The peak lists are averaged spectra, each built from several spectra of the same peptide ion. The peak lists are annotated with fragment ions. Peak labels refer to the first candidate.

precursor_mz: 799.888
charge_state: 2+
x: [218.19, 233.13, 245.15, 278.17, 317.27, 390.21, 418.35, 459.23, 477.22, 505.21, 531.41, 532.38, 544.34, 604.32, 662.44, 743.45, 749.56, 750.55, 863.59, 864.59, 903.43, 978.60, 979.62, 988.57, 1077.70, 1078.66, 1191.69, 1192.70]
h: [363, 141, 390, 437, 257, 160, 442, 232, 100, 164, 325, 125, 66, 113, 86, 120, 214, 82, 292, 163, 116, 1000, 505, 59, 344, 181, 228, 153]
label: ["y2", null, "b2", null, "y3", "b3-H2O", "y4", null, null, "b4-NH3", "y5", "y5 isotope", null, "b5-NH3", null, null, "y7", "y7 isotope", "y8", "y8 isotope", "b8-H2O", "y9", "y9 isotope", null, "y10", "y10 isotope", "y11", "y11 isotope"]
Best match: EDYNVDNAFLTVAK - 0.99
Molecular formula: C71H107N17O25
Theoretical neutral mass: 1597.7624 Da
Intensity explained: 82%
Cleavages seen: 10 of 13

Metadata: In terms of species, the sample is from Zea mays. Peptides were fragmented with HCD. Fragment m/z values are accurate only to about 0.5.